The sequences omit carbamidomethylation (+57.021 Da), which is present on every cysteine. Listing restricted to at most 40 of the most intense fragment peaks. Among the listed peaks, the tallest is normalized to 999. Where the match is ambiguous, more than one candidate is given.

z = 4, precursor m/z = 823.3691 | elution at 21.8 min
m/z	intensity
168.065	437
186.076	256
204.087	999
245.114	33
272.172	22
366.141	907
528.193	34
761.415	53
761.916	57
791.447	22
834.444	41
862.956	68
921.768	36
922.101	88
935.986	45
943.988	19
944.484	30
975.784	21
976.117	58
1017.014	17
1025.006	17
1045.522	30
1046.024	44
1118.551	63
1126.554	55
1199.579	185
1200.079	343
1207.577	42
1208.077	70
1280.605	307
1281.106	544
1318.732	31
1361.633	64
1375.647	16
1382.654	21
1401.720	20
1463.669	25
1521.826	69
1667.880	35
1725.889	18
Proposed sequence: unknown

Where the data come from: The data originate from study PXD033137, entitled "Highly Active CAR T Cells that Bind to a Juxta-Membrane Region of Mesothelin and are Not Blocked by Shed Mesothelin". In terms of species, the sample is from Homo sapiens. Shed MSLN isolated from ascites on an SS1P immunotoxin anti-MSLN affinity column (NHS-Sepharose), eluted at pH 3.0, fractionated, trypsin digested; LC-MS/MS on Orbitrap Fusion. Digestion enzyme: trypsin. Measurements were performed with Orbitrap Fusion as the instrument.